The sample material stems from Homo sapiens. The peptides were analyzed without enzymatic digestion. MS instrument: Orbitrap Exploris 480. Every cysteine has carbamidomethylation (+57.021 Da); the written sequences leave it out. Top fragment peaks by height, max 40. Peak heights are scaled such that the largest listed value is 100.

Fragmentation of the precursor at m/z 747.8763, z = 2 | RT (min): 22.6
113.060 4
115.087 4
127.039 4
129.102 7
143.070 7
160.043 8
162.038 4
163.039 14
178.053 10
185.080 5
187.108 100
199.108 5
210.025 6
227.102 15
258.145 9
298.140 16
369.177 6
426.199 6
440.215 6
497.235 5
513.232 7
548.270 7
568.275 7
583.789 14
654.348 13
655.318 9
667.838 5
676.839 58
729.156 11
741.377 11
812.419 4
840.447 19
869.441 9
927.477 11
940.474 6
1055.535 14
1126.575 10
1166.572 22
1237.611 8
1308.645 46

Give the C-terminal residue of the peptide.
Alanine, symbol A.

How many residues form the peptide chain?
Residues: 16.

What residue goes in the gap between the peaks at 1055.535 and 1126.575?
Gap: 71.040 | Match: alanine (A) | Residue mass: 71.037

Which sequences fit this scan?
* AAPEAGASPVEKEAPA [0.99]

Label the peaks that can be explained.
[(115.087, "a2"), (187.108, "y2"), (199.108, "PE-CO internal"), (227.102, "PE internal"), (258.145, "y3"), (298.140, "APE internal"), (369.177, "b4"), (426.199, "PEAGA internal"), (440.215, "b5"), (497.235, "b6"), (513.232, "PEAGAS internal"), (568.275, "b7"), (654.348, "PVEKEA internal"), (667.838, "y14-H2O++"), (676.839, "y14++"), (840.447, "y8"), (927.477, "y9"), (1055.535, "y11"), (1126.575, "y12"), (1237.611, "b13"), (1308.645, "b14")]

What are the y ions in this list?
y2, y3, y8, y9, y11, y12 and y14.